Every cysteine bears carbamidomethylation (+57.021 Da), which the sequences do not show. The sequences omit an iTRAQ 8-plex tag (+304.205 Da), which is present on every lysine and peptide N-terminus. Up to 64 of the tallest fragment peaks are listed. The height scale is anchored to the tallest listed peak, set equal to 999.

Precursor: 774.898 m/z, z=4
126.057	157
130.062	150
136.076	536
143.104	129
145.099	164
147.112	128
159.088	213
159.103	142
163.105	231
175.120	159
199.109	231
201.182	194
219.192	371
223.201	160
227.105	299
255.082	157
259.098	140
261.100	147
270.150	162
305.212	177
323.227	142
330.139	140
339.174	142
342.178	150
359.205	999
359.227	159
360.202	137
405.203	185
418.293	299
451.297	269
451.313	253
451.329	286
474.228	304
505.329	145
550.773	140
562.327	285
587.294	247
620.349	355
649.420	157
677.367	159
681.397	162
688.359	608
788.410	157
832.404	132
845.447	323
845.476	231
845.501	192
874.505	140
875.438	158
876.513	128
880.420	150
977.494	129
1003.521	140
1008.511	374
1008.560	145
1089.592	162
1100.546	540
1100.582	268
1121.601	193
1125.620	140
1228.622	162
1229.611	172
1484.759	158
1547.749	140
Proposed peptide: LSN[+0.9840]GPAYLNSPTAYIEPESVTLDPSR
Certainty: very strong
PTMs: deamidation on N3
Monoisotopic mass: 3095.5606 Da
Intensity explained: 40%
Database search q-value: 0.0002
Protein's organism: Arachis hypogaea
Precursor neutral mass: 3095.563 Da
Stretches of unproven order: P5-A6, N9-I15, E18-V20, T21-L22, P24-S25
Peak annotations: 136.076 (immonium Y); 175.120 (y1); 305.212 (cleaved tag); 342.178 (y3-NH3); 359.205 (y3); 418.293 (b1); 474.228 (y4); 505.329 (b2); 550.773 (y10²⁺); 620.349 (b3); 677.367 (b4); 688.359 (y6); 845.476 (b6); 1003.521 (y9); 1008.511 (b7); 1100.546 (y10); 1121.601 (b8); 1229.611 (y11)

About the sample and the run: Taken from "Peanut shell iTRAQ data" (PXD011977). Species of origin: Arachis hypogaea. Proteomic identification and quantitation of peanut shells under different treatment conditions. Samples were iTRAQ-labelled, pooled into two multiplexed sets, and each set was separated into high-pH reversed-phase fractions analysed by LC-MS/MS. Sample conditions: run type: fraction series; material: shell; extract: high-pH reversed-phase peptide fraction; itraq channels: mixed treatment conditions. Enzymatic digestion was performed using trypsin. MS used: TripleTOF 5600.